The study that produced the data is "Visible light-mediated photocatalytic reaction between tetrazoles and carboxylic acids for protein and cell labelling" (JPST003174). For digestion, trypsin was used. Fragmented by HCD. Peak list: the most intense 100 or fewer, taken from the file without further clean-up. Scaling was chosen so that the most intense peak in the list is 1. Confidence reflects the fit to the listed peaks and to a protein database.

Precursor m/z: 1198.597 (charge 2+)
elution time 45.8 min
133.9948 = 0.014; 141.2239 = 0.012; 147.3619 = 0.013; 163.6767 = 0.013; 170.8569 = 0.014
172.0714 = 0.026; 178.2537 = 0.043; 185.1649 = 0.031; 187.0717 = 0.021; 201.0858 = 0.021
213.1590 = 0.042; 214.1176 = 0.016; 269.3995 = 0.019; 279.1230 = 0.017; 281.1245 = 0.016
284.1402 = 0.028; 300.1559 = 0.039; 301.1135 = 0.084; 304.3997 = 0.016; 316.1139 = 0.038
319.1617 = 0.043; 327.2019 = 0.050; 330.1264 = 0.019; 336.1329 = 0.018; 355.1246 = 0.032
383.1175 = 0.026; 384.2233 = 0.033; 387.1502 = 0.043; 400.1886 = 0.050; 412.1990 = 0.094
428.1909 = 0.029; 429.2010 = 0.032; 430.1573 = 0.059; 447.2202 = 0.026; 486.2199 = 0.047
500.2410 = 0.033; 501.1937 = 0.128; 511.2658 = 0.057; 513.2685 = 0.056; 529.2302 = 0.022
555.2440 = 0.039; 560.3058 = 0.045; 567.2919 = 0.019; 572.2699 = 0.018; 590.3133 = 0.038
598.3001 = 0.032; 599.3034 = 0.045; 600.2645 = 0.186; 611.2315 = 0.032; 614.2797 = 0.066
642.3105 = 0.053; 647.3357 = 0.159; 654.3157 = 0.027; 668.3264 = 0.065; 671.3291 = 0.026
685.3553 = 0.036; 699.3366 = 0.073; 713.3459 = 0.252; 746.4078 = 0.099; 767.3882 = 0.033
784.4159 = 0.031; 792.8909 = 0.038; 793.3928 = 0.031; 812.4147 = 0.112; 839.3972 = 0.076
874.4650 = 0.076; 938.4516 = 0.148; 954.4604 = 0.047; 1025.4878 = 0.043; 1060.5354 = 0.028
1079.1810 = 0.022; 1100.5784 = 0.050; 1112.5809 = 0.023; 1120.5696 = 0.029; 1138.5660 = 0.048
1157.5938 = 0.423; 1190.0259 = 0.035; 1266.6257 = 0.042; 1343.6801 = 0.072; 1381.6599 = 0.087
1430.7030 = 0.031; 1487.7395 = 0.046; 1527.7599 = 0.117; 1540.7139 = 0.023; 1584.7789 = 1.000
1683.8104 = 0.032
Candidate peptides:
1. IVNGEEAVPGSWPWQVSLQD(+57.02)K - 0.70
2. IVNGEEAVPGSWPWQVSLQDK(+57.02) - 0.05
Positional isomers that this scan does not fully resolve.
Neutral mass: 2395.179 Da
Peak labels, taking the likeliest candidate: 319.1617 -> y2 | 447.2202 -> y3 | 560.3058 -> y4 | 647.3357 -> y5 | 746.4078 -> y6 | 874.4650 -> y7 | 1060.5354 -> y8 | 1157.5938 -> y9 | 1343.6801 -> y10 | 1430.7030 -> y11 | 1487.7395 -> y12 | 1584.7789 -> y13 | 792.8909 -> y13^2 | 213.1590 -> b2 | 327.2019 -> b3 | 384.2233 -> b4 | 513.2685 -> b5 | 642.3105 -> b6 | 713.3459 -> b7 | 812.4147 -> b8 | 185.1649 -> a2 | 685.3553 -> a7 | 784.4159 -> a8 | 172.0714 -> NG internal | 187.0717 -> GE internal | 201.0858 -> EA internal | 214.1176 -> VN internal | 284.1402 -> WP internal | 300.1559 -> EAV internal | 301.1135 -> QD(+57.02) internal | 316.1139 -> GEE internal | 387.1502 -> GEEA internal | 412.1990 -> PWQ internal | 428.1909 -> PGSW internal | 429.2010 -> EEAV internal | 430.1573 -> NGEE internal | 511.2658 -> PWQV internal | 598.3001 -> PWQVS internal | 793.3928 -> y13^2 isotope